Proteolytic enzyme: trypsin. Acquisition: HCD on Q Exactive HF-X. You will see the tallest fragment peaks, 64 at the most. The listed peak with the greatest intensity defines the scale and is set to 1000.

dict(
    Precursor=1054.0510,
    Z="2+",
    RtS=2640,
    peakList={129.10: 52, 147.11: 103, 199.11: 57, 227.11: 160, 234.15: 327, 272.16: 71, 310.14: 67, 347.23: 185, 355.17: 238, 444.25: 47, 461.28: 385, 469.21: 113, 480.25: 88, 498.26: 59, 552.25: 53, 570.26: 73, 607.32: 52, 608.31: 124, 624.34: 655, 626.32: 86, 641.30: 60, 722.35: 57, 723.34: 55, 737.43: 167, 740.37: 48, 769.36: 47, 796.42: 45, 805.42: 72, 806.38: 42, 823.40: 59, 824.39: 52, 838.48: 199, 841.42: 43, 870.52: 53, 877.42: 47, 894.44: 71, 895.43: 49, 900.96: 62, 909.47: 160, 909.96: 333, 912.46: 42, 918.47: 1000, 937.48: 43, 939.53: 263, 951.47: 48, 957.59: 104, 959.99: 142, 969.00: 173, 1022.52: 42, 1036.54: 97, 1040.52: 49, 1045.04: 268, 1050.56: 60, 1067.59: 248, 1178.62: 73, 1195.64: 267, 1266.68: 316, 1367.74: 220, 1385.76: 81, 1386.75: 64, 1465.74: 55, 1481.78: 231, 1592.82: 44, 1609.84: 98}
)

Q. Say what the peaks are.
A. 129.10 y1-H2O, 147.11 y1, 199.11 internal TP, 227.11 internal PE, 234.15 y2, 272.16 b3, 347.23 y3, 355.17 internal PEQ, 444.25 y4-NH3, 461.28 y4, 469.21 internal PEQN, 480.25 b5-H2O, 498.26 b5, 570.26 internal PEQNT, 607.32 y5-NH3, 608.31 b6-H2O, 624.34 y5, 626.32 b6, 641.30 internal PEQNTA, 722.35 b7-H2O, 723.34 b7-NH3, 737.43 y6, 740.37 b7, 796.42 y14-H2O²⁺, 805.42 y14²⁺, 823.40 b8-H2O, 824.39 b8-NH3, 838.48 y7, 841.42 b8, 894.44 b9-H2O, 895.43 b9-NH3, 909.47 y16-H2O²⁺, 909.96 y16-NH3²⁺, 912.46 b9, 918.47 y16²⁺, 939.53 y8, 959.99 y17-H2O²⁺, 969.00 y17²⁺, 1040.52 b10, 1045.04 prec-H2O²⁺, 1050.56 y9-NH3, 1067.59 y9, 1178.62 y10-NH3, 1195.64 y10, 1266.68 y11, 1367.74 y12, 1465.74 b14-H2O, 1481.78 y13, 1592.82 y14-NH3, 1609.84 y14

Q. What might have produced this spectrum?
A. {"LGTPEQNTAQQTTIYNLSK": "98%"}

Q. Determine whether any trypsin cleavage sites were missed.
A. None.